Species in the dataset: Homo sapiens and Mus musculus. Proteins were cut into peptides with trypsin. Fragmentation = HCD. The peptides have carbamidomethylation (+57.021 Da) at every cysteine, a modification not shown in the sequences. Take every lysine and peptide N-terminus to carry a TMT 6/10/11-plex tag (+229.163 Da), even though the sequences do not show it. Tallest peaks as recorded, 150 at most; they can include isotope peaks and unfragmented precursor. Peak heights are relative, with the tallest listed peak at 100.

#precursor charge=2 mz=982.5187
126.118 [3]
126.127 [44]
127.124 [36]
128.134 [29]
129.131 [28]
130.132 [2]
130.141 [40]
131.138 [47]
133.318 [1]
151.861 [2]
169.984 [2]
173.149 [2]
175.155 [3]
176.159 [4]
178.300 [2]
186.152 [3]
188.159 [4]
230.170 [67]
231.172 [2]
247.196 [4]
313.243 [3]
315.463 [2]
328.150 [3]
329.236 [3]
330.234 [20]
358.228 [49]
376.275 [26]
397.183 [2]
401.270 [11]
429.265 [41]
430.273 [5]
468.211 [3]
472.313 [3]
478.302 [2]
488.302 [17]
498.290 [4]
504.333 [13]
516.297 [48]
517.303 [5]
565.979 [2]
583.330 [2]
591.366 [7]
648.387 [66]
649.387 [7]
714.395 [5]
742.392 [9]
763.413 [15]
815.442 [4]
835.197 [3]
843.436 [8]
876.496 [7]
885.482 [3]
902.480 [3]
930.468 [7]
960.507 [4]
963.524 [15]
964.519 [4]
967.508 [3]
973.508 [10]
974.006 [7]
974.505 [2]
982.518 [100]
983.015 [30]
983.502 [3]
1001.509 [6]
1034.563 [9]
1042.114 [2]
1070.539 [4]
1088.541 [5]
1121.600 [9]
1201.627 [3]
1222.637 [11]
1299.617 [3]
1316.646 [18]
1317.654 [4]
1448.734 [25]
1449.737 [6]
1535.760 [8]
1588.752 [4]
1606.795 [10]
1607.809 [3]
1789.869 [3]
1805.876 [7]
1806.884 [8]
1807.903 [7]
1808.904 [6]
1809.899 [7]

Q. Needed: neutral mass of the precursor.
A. From (m/z − 1.00728) × 2 we get 1963.023 Da.

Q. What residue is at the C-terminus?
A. It is lysine (K).

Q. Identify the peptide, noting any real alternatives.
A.
#1 QASPETSASLDGSQK [99%]

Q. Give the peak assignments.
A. reporter ion (126.118) | reporter ion (126.127) | reporter ion (127.124) | reporter ion (128.134) | reporter ion (129.131) | reporter ion (130.132) | reporter ion (130.141) | reporter ion (131.138) | whole tag (230.170) | whole tag+i (231.172) | internal-PET (328.150) | a_1 (330.234) | b_1 (358.228) | y_1 (376.275) | a_2 (401.270) | b_2 (429.265) | a_3 (488.302) | b_3-H2O (498.290) | y_2 (504.333) | b_3 (516.297) | b_3+i (517.303) | y_3 (591.366) | y_4 (648.387) | y_4+i (649.387) | a_5 (714.395) | b_5 (742.392) | y_5 (763.413) | a_6 (815.442) | b_6 (843.436) | y_6 (876.496) | a_7 (902.480) | b_7 (930.468) | y_7 (963.524) | y_7+i (964.519) | p-H2O^2 (973.508) | p-H2O^2+i (974.006) | p-H2O^2+2i (974.505) | p^2 (982.518) | p^2+i (983.015) | b_8 (1001.509) | y_8 (1034.563) | b_9-H2O (1070.539) | b_9 (1088.541) | y_9 (1121.600) | b_10 (1201.627) | y_10 (1222.637) | b_11-NH3 (1299.617) | b_11 (1316.646) | b_11+i (1317.654) | y_12 (1448.734) | y_12+i (1449.737) | y_13 (1535.760) | b_14 (1588.752) | y_14 (1606.795) | y_14+i (1607.809)

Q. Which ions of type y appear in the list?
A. y1, y2, y3, y4, y5, y6, y7, y8, y9, y10, y12, y13 and y14.

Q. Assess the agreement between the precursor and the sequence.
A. Error -1.8 ppm vs. calculated m/z 982.5205.